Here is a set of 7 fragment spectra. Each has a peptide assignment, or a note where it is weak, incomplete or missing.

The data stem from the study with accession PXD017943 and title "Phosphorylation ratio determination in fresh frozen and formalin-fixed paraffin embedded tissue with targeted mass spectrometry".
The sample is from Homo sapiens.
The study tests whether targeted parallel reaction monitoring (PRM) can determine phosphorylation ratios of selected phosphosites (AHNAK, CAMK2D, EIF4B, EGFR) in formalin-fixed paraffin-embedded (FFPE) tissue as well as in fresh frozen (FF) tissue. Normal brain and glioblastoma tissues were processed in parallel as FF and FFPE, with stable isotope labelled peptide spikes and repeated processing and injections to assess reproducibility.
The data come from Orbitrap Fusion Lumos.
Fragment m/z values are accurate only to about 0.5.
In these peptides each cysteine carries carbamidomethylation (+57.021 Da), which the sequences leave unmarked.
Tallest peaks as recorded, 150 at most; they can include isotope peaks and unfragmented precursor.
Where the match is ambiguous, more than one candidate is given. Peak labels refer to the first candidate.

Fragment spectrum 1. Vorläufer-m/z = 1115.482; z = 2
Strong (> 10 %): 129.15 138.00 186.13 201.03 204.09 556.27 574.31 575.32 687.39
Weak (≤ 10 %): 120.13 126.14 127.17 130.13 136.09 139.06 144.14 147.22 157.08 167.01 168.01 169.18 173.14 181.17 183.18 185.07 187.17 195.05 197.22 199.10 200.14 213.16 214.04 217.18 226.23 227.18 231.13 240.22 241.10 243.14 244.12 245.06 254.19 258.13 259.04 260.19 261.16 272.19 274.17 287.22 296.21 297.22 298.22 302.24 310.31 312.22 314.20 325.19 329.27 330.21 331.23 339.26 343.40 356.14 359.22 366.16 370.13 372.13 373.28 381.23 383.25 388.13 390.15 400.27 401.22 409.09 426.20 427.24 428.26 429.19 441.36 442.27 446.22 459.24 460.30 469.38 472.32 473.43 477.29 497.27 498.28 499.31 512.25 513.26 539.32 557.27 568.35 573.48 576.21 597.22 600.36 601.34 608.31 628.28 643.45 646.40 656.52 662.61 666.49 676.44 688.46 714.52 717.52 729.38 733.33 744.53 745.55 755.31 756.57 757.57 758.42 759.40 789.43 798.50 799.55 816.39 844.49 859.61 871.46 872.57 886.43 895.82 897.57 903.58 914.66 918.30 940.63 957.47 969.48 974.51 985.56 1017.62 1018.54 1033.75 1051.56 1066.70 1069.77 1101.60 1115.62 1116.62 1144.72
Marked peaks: 129.15 y1-H2O, 136.09 immonium Y, 147.22 y1, 173.14 a2, 183.18 b2-H2O, 201.03 b2, 261.16 y2, 312.22 b3-H2O, 330.21 b3, 383.25 b4-H2O, 390.15 y3, 401.22 b4, 459.24 y4-H2O, 472.32 b5, 477.29 y4, 556.27 y5-H2O, 574.31 y5, 600.36 b6, 687.39 y6, 688.46 y6 13C, 729.38 b7, 758.42 y7, 759.40 y7 13C, 886.43 a9
Top hit: AEEAAQENAS[Phospho]DYLAIPSENK
Conf.: 99%
Also possible: n/a
Taxon: Homo sapiens

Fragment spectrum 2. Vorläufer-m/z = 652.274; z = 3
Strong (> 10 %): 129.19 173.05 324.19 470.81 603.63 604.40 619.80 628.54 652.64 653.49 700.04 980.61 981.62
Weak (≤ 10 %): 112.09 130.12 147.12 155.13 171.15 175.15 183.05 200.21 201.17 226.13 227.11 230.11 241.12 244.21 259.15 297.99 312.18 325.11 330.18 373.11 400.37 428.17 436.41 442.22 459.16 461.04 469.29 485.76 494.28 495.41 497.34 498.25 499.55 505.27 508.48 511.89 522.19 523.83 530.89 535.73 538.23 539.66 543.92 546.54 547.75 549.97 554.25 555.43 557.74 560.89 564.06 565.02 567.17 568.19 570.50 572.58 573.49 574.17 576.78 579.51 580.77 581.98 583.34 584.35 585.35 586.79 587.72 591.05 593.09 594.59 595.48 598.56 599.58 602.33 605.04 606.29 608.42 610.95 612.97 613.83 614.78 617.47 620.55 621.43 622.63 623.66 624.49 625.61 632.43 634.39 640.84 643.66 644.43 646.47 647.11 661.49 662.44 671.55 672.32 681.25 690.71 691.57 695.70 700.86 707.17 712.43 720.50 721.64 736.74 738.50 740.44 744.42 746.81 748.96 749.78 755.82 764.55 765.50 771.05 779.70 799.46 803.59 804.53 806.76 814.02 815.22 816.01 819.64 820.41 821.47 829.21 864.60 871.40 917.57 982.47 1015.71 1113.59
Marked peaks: 129.19 y1-H2O, 147.12 y1, 173.05 a2, 201.17 b2, 330.18 b3, 459.16 b4, 469.29 y4-H3PO4, 543.92 y10-H3PO4++, 567.17 y4, 573.49 b12++, 619.80 precursor-H3PO4+++, 628.54 b13-H2O++, 671.55 y13-H3PO4++ or y12++, 700.04 y14-H3PO4++, 712.43 y6-H3PO4, 764.55 y15-H3PO4++, 799.46 y7-H3PO4
Top hit: EAEEGPTGASESQDS[Phospho]PRK
Conf.: 55%
Also possible: EAEEGPTGASES[Phospho]QDSPRK [25%]; EAEEGPTGAS[Phospho]ESQDSPRK [15%]
Taxon: Homo sapiens

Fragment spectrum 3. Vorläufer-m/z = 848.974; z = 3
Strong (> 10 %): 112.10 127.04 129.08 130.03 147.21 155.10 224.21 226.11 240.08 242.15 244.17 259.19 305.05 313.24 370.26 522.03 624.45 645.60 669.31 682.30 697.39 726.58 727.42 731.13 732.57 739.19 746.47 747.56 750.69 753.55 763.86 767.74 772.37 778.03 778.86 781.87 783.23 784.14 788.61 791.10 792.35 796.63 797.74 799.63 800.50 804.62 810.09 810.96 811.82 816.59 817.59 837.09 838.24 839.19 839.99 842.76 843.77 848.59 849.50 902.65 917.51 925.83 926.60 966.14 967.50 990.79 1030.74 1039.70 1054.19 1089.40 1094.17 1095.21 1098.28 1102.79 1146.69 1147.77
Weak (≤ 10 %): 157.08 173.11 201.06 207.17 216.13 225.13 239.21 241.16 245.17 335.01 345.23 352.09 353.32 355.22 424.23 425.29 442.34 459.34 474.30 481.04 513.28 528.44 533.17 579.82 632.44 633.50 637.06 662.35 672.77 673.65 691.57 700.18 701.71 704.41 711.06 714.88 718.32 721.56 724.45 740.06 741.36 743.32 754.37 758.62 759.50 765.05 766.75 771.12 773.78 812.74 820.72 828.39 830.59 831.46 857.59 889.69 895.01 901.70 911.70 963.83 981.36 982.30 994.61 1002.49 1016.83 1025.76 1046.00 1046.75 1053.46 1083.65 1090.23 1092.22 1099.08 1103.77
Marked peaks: 127.04 a2, 129.08 y1-H2O, 147.21 y1, 155.10 b2, 242.15 b3, 244.17 y2, 370.26 b4, 513.28 y5-H3PO4, 669.31 y6-H3PO4 or b17+++, 816.59 precursor-H3PO4+++, 895.01 y14++
Top hit: GPSQEEEDNHS[Phospho]DEEDRAS[Phospho]EPK
Conf.: 99%
Also possible: n/a
Taxon: Homo sapiens

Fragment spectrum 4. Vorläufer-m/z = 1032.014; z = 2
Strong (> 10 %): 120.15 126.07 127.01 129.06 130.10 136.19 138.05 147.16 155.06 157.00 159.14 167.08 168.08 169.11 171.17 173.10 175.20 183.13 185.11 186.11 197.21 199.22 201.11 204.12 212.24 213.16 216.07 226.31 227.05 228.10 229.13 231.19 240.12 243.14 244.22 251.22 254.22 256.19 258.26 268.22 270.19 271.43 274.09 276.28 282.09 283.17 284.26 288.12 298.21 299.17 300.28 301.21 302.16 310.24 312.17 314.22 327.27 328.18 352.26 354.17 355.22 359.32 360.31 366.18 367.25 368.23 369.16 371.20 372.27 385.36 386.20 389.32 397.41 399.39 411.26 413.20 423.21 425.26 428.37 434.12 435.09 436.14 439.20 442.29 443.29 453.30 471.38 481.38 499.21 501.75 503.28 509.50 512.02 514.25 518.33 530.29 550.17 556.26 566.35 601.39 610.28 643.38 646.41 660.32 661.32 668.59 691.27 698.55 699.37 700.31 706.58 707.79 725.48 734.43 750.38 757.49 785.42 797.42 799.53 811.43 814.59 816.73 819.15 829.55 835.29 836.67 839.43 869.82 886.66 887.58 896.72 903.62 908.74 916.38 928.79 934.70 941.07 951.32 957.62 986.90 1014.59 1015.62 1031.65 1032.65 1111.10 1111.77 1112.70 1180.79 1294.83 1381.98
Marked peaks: 155.06 b2-H2O, 173.10 b2, 175.20 y1, 216.07 a3, 244.22 b3, 276.28 y2, 283.17 b4-H2O, 301.21 b4, 389.32 y3, 443.29 a6, 453.30 b6-H2O, 471.38 b6, 566.35 b7-H2O, 601.39 y5, 643.38 a8, 668.59 y13++, 698.55 y6, 699.37 y6 13C, 757.49 a10, 785.42 b10, 799.53 y7, 886.66 y8, 887.58 y8 13C, 957.62 y9, 1014.59 y10, 1015.62 y10 13C, 1111.77 y11, 1112.70 y11 13C, 1180.79 y12-H3PO4, 1294.83 y14-H3PO4
Top hit: DGAGLGLSGGS[Phospho]PGASTPVLLTR
Conf.: 90%
Also possible: DGAGLGLS[Phospho]GGSPGASTPVLLTR [10%]
Taxon: Homo sapiens

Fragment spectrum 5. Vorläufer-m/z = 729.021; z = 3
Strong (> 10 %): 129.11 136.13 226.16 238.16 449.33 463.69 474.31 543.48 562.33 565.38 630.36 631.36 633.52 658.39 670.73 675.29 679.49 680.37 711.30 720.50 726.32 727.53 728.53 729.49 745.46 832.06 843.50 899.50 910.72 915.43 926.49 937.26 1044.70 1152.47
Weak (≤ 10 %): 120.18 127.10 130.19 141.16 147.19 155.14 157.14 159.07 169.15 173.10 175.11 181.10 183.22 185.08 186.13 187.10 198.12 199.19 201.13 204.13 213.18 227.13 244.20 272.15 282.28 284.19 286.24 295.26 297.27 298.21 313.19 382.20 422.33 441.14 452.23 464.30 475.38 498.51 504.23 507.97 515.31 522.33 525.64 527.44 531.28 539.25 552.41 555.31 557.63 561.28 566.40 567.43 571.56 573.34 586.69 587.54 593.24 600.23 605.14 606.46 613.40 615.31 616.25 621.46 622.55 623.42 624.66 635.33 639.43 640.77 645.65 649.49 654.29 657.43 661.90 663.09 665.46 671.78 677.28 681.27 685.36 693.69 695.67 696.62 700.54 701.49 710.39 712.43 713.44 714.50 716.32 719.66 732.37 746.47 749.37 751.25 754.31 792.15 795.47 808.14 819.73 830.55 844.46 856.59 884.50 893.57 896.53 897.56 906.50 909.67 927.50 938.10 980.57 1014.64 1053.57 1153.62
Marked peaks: 129.11 a1, 175.11 y1, 226.16 a2, 272.15 y2, 515.31 b4, 522.33 y9++, 543.48 b10++, 565.38 y5, 566.40 y5 13C, 615.31 b12++, 679.49 y13++, 720.50 b14++, 843.50 y7, 844.46 y7 13C, 915.43 b8
Top hit: RPTCPDTSVAGSLPT[Phospho]PPVPR
Conf.: 95%
Also possible: n/a
Taxon: Homo sapiens

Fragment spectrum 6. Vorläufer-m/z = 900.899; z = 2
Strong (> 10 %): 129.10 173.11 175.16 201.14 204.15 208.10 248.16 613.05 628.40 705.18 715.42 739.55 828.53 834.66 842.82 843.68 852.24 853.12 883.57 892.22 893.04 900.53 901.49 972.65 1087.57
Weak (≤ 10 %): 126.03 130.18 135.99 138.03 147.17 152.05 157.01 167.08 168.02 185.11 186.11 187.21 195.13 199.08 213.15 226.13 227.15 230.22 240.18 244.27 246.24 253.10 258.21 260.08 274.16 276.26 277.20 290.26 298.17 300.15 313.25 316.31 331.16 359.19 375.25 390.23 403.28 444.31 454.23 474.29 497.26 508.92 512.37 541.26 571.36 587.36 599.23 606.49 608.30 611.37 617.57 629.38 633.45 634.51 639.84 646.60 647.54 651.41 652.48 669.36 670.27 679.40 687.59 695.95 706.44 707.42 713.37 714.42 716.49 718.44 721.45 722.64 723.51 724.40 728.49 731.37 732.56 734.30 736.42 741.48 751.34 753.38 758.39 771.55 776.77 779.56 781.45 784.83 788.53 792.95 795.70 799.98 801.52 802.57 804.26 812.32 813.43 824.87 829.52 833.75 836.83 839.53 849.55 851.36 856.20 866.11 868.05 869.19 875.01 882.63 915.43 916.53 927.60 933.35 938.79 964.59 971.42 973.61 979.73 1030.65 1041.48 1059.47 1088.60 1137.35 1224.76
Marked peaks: 175.16 y1, 208.10 b2-H2O, 226.13 b2, 290.26 y2, 375.25 b3-H2O, 611.37 y5-NH3, 613.05 y11++, 628.40 y5, 629.38 y5 13C, 705.18 y13++, 714.42 b6, 715.42 y6, 716.49 y6 13C, 731.37 b7-H3PO4, 739.55 y14-H3PO4++, 812.32 b7-NH3, 828.53 y7, 829.52 y7 13C, 852.24 precursor-H3PO4++, 892.22 precursor-H2O++, 972.65 y9, 973.61 y9 13C, 1087.57 y10, 1088.60 y10 13C
Top hit: QPS[Phospho]PSHDGSLSPLQDR
Conf.: 85%
Also possible: QPSPS[Phospho]HDGSLSPLQDR [15%]
Taxon: Homo sapiens

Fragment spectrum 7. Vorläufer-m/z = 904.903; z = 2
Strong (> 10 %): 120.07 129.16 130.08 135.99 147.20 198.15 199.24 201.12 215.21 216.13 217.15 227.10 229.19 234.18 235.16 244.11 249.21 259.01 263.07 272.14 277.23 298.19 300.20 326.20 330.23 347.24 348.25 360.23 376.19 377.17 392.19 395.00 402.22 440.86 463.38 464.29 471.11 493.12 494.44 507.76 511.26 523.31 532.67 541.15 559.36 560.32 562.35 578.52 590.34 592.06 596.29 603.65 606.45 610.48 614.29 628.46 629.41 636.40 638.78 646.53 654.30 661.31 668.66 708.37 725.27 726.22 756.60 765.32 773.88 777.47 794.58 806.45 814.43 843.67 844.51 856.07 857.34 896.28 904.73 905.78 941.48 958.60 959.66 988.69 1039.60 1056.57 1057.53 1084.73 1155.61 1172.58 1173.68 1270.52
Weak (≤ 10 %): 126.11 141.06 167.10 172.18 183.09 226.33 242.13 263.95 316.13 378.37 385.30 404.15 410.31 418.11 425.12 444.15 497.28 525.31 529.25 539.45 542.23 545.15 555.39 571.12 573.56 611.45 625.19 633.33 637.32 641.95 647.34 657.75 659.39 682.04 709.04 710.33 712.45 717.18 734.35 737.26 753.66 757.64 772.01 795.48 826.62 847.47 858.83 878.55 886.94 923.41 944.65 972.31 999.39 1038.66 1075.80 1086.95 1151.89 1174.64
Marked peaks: 129.16 y1-H2O, 147.20 y1, 234.18 y2, 263.07 b2, 330.23 y3-NH3, 347.24 y3, 376.19 b3, 377.17 b3 13C, 511.26 a4, 559.36 y5, 560.32 y5 13C, 628.46 y6-H3PO4, 629.41 y6-H3PO4 13C, 654.30 b5, 708.37 y6-H2O or y12-H2O++, 856.07 precursor-H3PO4++, 941.48 y8, 958.60 y9-H3PO4, 959.66 y9-H3PO4 13C, 1056.57 y9, 1057.53 y10-H3PO4, 1155.61 y10, 1172.58 y11-H3PO4, 1173.68 y11-H3PO4 13C, 1270.52 y11
Top hit: FDLYDVDSKS[Phospho]PDLSK
Conf.: 98%
Also possible: n/a
Taxon: Homo sapiens